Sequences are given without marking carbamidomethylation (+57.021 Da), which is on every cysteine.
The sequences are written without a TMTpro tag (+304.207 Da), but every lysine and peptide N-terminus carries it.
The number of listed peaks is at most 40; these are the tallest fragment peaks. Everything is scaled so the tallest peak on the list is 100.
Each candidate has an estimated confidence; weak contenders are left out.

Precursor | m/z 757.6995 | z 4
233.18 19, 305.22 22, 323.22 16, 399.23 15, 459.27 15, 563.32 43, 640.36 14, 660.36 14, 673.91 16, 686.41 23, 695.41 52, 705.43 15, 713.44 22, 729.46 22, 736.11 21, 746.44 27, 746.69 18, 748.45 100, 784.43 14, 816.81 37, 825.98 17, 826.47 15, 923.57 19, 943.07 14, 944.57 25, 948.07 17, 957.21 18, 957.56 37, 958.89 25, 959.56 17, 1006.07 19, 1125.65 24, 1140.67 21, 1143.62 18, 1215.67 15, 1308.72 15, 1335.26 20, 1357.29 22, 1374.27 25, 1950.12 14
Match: KEGSDGPLATSKPVPAEK - 0.90
Modified residues: only the fixed ones | Elemental formula: C110[13C]28H231N25[15N]8O40 | Precursor error: -2.3 ppm | Bonds covered: 7 of 17 | Protein match: Signal recognition particle receptor subunit alpha (SRPRA, P08240) | Species: Homo sapiens | Order not shown by the fragments: K1-G3, S4-D5, G6-P7, L8-S11, P13-V14, P15-A16, E17-K18
Annotated peaks:
m/z 305.22: cleaved tag
m/z 563.32: b5++
m/z 640.36: b7++
m/z 695.41: b12+++
m/z 748.45: y4
m/z 816.81: b16+++
m/z 826.47: b11++
m/z 923.57: b3
m/z 943.07: y13-H2O++
m/z 944.57: y6
m/z 1125.65: b5
m/z 1140.67: b14++

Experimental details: The sample analysed here came from Homo sapiens. The digestion used trypsin. Acquired on Orbitrap Astral with HCD.